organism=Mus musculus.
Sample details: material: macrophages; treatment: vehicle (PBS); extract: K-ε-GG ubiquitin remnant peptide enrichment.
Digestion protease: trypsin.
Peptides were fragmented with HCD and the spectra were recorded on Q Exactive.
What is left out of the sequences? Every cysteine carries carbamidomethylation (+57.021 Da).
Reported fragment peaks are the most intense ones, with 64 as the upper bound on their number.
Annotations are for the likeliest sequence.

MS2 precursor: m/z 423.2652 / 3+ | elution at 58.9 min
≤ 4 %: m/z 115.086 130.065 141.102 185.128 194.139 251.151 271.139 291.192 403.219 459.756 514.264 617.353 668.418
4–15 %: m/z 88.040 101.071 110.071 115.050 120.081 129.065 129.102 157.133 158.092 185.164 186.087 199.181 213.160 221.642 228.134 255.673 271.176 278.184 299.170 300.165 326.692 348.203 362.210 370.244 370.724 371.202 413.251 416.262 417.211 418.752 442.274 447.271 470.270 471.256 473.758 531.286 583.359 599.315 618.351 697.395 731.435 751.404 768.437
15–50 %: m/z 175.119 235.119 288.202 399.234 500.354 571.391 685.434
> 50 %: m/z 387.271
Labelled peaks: 175.12 y1; 288.20 y2; 387.27 y3; 194.14 y3 2+; 500.35 y4; 571.39 y5; 685.43 y6; 300.17 b2; 470.27 b4; 583.36 b5; 697.40 b6; 768.44 b7; 158.09 y1-NH3; 271.18 y2-NH3; 370.24 y3-NH3; 751.40 b7-NH3; 442.27 a4; 157.13 int. AI-CO; 185.13 int. AI; 185.16 int. IV-CO; 186.09 int. NA; 213.16 int. IV; 228.13 int. LN; 299.17 int. LNA; 413.25 int. K[GG]GL
Proposed peptide: GK[GG]GLLNAIVIR - 99%
Modified residues: a diglycine remnant of ubiquitin on K2
Molecular formula: C56H102N18O15
Precursor mass error: -2.7 ppm
Explained intensity: 63%
Backbone bonds with an ion: 8 of 10
From protein: Ornithine aminotransferase, mitochondrial (Oat, P29758)
Protein positions: 373-383
Taxon: Mus musculus
Neutral mass: 1266.774 Da
Stretches of unproven order: G1-K2, G3-L4